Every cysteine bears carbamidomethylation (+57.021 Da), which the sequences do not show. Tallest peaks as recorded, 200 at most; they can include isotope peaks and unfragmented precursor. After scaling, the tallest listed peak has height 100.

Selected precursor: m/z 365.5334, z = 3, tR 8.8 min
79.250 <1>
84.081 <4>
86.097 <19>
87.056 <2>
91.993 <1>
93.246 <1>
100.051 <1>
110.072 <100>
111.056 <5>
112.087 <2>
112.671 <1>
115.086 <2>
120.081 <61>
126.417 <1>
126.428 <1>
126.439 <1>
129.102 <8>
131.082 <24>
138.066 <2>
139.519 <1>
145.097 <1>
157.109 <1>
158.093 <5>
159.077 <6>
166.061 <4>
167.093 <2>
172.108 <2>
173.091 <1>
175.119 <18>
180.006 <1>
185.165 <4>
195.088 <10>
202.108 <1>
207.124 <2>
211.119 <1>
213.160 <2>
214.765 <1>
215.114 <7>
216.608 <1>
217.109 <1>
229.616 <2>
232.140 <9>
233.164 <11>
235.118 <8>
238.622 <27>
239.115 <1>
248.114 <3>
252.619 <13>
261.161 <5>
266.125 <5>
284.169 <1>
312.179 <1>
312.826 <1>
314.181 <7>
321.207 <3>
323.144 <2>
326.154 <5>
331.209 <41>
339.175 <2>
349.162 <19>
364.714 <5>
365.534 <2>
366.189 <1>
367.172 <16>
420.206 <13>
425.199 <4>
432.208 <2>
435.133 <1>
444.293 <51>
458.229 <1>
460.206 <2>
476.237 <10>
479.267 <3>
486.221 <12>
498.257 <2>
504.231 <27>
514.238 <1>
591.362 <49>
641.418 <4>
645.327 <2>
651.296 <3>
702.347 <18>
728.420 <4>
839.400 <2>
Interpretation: HGATHFIVGR
Estimated probability: 99%
Modifications: none
Monoisotopic mass: 1093.5781 Da
Error: +0.2 ppm
Bond coverage: 9 of 9
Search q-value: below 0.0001
Protein: Sulfate adenylyltransferase (MET3, A0A8S8ZFK8)
Neutral mass: 1093.578 Da
Residues whose order the peaks leave open: none
Fragment assignments:
m/z 175.119: y1
m/z 232.140: y2
m/z 331.209: y3
m/z 444.293: y4
m/z 591.362: y5
m/z 728.420: y6
m/z 479.267: y9++
m/z 195.088: b2
m/z 266.125: b3
m/z 367.172: b4
m/z 504.231: b5
m/z 252.619: b5++
m/z 651.296: b6
m/z 326.154: b6++
m/z 157.109: y1-H2O
m/z 158.093: y1-NH3
m/z 215.114: y2-NH3
m/z 314.181: y3-NH3
m/z 248.114: b3-H2O
m/z 349.162: b4-H2O
m/z 486.221: b5-H2O
m/z 167.093: a2
m/z 339.175: a4
m/z 476.237: a5
m/z 365.534: precursor+++
m/z 145.097: internal AT-CO
m/z 173.091: internal AT
m/z 185.165: internal IV-CO
m/z 211.119: internal TH-CO
m/z 213.160: internal IV
m/z 233.164: internal FI-CO
m/z 239.115: internal TH
m/z 261.161: internal FI
m/z 86.097: imm. L/I
m/z 110.072: imm. H
m/z 112.087: imm. R-NH3
m/z 120.081: imm. F

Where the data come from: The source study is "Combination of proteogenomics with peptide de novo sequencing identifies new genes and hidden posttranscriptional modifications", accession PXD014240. Sample origin: Sordaria macrospora. Sample details: strain: R19027 (wild type); genotype: wild type; genome: PRJNA391581; material: mycelium; time: 7 days; medium: BMM liquid medium; method: trypsin digestion, pH 8. The proteins had been digested by trypsin.